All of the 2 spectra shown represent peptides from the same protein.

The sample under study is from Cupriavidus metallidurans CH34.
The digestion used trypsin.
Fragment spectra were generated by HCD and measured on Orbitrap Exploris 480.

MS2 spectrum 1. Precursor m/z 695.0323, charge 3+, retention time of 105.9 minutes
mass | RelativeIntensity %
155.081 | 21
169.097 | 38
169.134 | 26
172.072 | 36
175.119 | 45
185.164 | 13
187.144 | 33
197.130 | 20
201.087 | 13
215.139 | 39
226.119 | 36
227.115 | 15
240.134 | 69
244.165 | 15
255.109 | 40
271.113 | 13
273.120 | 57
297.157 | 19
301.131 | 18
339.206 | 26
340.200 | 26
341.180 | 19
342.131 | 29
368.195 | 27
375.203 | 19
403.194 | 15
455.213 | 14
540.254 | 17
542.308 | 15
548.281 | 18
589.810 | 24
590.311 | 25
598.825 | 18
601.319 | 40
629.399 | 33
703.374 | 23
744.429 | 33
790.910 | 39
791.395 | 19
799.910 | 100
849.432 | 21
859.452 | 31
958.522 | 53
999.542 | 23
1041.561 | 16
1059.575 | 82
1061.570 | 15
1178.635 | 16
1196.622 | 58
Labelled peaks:
- 175.119: y1
- 629.399: y5
- 744.429: y6
- 859.452: y7
- 958.522: y8
- 1059.575: y9
- 1196.622: y10
- 598.825: y10^2+
- 799.910: y14^2+
- 849.432: y15^2+
- 172.072: b2
- 273.120: b3
- 1041.561: y9-H2O
- 1178.635: y10-H2O
- 589.810: y10-H2O^2+
- 590.311: y10-NH3^2+
- 790.910: y14-H2O^2+
- 791.395: y14-NH3^2+
- 255.109: b3-H2O
- 368.195: b4-H2O
- 169.097: int(PA)
- 169.134: int(VP-CO)
- 187.144: int(TL-CO)
- 197.130: int(VP)
- 215.139: int(TL)
- 240.134: int(PAA)
- 301.131: int(YH)
- 339.206: int(VPAA)
- 540.254: int(PAAYH)
Possible peptides:
#1 GNTLVPAAYHTVDDVILER | 99%

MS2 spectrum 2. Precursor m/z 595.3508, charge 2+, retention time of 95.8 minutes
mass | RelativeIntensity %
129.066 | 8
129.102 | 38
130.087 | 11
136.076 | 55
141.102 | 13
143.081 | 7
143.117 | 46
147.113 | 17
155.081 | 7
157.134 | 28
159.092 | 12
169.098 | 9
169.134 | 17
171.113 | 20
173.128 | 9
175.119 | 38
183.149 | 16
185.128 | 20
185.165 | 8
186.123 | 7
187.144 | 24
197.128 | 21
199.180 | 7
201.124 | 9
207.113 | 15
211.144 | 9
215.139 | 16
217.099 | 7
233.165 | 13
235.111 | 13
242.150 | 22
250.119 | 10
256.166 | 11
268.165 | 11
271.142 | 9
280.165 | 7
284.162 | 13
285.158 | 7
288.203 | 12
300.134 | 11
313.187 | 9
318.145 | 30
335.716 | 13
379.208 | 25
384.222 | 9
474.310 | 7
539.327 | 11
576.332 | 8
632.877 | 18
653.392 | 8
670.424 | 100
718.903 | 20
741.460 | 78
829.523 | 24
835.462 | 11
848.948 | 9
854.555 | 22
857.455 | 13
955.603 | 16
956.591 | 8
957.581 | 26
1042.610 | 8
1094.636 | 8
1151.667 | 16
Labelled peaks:
- 175.119: y1
- 288.203: y2
- 474.310: y4
- 670.424: y6
- 335.716: y6^2+
- 741.460: y7
- 854.555: y8
- 955.603: y9
- 1042.610: y10
- 235.111: b2
- 653.392: y6-NH3
- 217.099: b2-H2O
- 318.145: b3-H2O
- 207.113: a2
- 268.165: int(APV)
- 284.162: int(PVS)
Possible peptides:
#1 FSTIAPVSVLR | 99%

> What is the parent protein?
DUF1835 domain-containing protein (Rmet_3374, Q1LHY0).

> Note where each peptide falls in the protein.
FSTIAPVSVLR (148-158), GNTLVPAAYHTVDDVILER (181-199).

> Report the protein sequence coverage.
11% of the sequence (30 out of 265 residues).